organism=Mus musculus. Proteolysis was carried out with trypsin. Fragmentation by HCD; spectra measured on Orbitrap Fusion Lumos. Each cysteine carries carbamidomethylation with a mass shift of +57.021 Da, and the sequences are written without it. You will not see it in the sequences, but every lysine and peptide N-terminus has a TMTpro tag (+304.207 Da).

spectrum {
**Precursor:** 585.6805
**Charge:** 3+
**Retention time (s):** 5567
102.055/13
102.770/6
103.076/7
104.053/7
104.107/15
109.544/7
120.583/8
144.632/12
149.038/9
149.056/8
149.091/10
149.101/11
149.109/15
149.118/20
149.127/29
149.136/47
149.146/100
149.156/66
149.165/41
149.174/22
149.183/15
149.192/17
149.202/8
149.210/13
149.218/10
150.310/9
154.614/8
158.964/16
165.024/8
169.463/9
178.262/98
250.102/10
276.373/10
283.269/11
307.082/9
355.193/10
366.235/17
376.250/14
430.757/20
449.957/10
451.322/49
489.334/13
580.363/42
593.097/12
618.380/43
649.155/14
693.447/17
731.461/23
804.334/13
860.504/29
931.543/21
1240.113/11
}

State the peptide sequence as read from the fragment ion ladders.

The precursor's neutral mass is 1754.020 Da, given m/z 585.6805 and charge 3+.

y ions: C-terminus first, starting mass water plus a proton (19.018):
y1 451.322: +432.304 = K(+304.21)
y2 580.363: +129.041 = E
y3 693.447: +113.084 = L/I
How far from the last y ion to MH+? 1061.58 = a stretch of undetermined residues

b ions, from the N-terminus, starting at a proton (1.007):
b1 376.250: +375.243 = A with the terminal +304.21
b2 489.334: +113.084 = L/I
b3 618.380: +129.046 = E
b4 731.461: +113.081 = L/I
b5 860.504: +129.043 = E
b6 931.543: +71.039 = A

Given the precursor mass, the b ion at 931.543 and the y ion at 693.447 break bonds that are 131.04 apart: M

The matched sequence, ALELEAMLEK, has a theoretical mass of 1754.015 Da. The masses do not tell L from I, so that choice is not read from the ladders.

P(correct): 99%
Explained peaks: 451.322 y1, 580.363 y2, 693.447 y3, 376.250 b1, 489.334 b2, 618.380 b3, 731.461 b4, 860.504 b5, 931.543 b6, 102.055 imm. E, 104.053 imm. M